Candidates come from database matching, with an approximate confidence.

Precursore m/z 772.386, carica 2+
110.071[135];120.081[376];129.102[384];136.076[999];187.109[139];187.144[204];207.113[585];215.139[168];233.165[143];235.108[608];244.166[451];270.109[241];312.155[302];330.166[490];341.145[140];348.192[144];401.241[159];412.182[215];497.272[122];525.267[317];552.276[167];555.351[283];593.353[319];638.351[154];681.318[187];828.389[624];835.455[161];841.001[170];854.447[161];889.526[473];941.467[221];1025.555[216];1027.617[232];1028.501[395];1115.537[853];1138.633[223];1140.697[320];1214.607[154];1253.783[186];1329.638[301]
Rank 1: LTDVSSIFENSGFK - 0.99
Chemical formula: C69H106N16O24 | Explained intensity: 40% | Backbone bonds with an ion: 8 of 13 | From protein: Aspartate--tRNA(Asp/Asn) ligase (aspS, B2UKU7) | Stretches of unproven order: L1-T2, N10-K14
Fragment ions:
120.081: imm. F
129.102: y(1)-H2O
187.144: a(2)
215.139: b(2)
312.155: b(3)-H2O
330.166: b(3)
552.276: y(5)
681.318: y(6)
828.389: y(7)
941.467: y(8)
1028.501: y(9)
1115.537: y(10)
1214.607: y(11)
1329.638: y(12)
Another precursor seems to contribute: YALFTGEYPWRKEGTGILPGDAALIIDTKKPTLPK/5 at m/z 772.83, with b(2) 235.108, y(2) 244.166, b(3) 348.192, y(5) 555.351, y(9) 1027.617, y(10) 1140.697, y(11) 1253.783

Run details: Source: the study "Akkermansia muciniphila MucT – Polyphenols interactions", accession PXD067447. Source species: Akkermansia muciniphila ATCC BAA-835. Sample conditions: strain: MucT (ATCC BAA-835); material: cells; medium: basal medium; treatment: vehicle control; time: 12 h. Enzyme: trypsin. Fragmentation: HCD; instrument: Orbitrap Exploris 480.